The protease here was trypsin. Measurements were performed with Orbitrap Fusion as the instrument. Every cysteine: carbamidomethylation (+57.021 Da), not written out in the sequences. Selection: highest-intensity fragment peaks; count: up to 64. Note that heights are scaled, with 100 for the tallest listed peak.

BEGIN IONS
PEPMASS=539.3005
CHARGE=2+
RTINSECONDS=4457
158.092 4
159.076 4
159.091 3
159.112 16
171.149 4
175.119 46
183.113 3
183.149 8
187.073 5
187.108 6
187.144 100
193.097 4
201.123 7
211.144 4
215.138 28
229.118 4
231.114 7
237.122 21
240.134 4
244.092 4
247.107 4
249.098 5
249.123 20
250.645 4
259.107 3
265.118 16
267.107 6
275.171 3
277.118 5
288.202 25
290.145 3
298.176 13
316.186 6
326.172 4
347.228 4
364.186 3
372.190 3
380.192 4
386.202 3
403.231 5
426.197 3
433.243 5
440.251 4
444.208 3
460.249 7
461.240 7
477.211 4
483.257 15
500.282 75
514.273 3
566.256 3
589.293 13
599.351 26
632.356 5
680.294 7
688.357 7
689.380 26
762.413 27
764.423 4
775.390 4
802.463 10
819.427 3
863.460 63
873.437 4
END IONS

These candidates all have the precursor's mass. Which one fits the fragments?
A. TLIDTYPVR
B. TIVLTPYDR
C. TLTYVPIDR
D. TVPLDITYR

Best fit: C
Totals of matched b and y ions: 3 for A, 4 for B, 10 for C and 3 for D.

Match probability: 99%
Assigned peaks: a2 = 187.14, y4 = 500.28, y7 = 863.46, y1 = 175.12, b2 = 215.14, y6 = 762.41, y5 = 599.35, int(TY-CO) = 237.12, int(TY) = 265.12, y4-NH3 = 483.26, b3-H2O = 298.18, int(PI-CO) = 183.15, int(ID-CO) = 201.12, b4-H2O = 461.24, b3 = 316.19, y3 = 403.23, y1-NH3 = 158.09, y4 2+ = 250.65, int(TY-H2O) = 247.11, int(PI) = 211.14, int(ID) = 229.12, int(PID) = 326.17, y3-NH3 = 386.20, int(TYV) = 364.19, y2 = 290.15